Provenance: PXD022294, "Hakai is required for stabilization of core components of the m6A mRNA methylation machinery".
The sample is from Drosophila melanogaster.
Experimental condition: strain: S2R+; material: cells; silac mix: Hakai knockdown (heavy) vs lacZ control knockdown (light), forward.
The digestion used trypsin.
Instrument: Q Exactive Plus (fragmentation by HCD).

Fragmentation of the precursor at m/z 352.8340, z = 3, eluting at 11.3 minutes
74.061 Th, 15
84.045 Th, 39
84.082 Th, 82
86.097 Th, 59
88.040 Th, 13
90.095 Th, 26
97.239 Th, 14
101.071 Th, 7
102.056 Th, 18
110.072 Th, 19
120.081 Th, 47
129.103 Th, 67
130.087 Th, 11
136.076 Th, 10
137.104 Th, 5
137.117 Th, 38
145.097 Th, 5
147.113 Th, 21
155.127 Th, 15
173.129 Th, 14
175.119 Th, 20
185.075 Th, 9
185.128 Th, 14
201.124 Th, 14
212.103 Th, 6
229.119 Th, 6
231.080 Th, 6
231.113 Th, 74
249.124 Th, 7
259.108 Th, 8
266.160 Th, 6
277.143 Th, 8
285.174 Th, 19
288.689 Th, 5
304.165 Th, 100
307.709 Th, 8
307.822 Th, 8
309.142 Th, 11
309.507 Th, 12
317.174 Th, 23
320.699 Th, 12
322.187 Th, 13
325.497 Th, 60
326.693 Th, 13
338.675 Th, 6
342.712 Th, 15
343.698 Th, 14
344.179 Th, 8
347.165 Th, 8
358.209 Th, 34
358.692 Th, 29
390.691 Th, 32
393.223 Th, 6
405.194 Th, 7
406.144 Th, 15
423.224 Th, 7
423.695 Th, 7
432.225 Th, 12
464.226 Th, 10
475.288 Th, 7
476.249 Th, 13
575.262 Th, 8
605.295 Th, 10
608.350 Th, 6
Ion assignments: 74.061 is y1 2+, 84.045 is immonium E-H2O, 84.082 is immonium K-NH3, 102.056 is a1, 120.081 is immonium F, 129.103 is y1-H2O, 130.087 is y1-NH3, 147.113 is y1, 249.124 is a2, 259.108 is b2-H2O, 285.174 is y5-CH4SO 2+, 317.174 is y5 2+, 358.209 is y3, 358.692 is y6-CH4SO 2+, 390.691 is y6 2+, 406.144 is b3-H2O, 432.225 is y7-CH4SO 2+, 464.226 is y7 2+
Candidates:
#1 EFM[Oxidation]M[Oxidation]KPNK - 0.99
Molecular formula: C45H73N11O14S2
Precursor mass error: +2.1 ppm
Backbone bonds with an ion: 5 of 7
Taxon: Drosophila melanogaster
Residues whose order the peaks leave open: M4-K5, P6-N7